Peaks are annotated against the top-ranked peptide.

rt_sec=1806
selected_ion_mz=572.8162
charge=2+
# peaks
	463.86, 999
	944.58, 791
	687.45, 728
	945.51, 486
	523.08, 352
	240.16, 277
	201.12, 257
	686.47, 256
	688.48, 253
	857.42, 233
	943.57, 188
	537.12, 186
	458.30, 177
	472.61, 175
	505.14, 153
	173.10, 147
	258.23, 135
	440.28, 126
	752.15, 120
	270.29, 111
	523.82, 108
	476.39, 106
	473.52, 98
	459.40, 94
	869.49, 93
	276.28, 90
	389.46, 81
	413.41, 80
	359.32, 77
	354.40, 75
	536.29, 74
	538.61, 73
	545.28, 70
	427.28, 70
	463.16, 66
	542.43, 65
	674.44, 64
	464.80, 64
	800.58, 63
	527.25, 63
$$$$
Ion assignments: a2 173.10; b2 201.12; y2-18 258.23; b3-18 270.29; y2 276.28; y3 389.46; b5-18 440.28; b5 458.30; y9-18^2 463.86; y4 476.39; y10^2 523.08; y6 687.45; y6 M+1 688.48; y7 800.58; y8 857.42; b9 869.49; y9 944.58; y9 M+1 945.51
Ranking:
#1 VTSGLNPSIQ[+0.9840]K [0.95]
Chemical formula: C49H85N13O18 | Error: +3.7 ppm | Intensity explained: 68% | Observed mass: 1143.618 Da

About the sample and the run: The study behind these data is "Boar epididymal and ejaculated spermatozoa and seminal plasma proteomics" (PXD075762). This sample is of Sus scrofa domesticus origin. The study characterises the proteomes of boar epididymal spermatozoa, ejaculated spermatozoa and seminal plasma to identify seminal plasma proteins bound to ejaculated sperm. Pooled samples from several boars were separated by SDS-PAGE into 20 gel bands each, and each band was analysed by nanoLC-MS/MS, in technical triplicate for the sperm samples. The peptides result from digestion with trypsin. Recorded with CID fragmentation (instrument: LTQ Orbitrap Velos). Expect fragment mass errors of up to 0.5 m/z.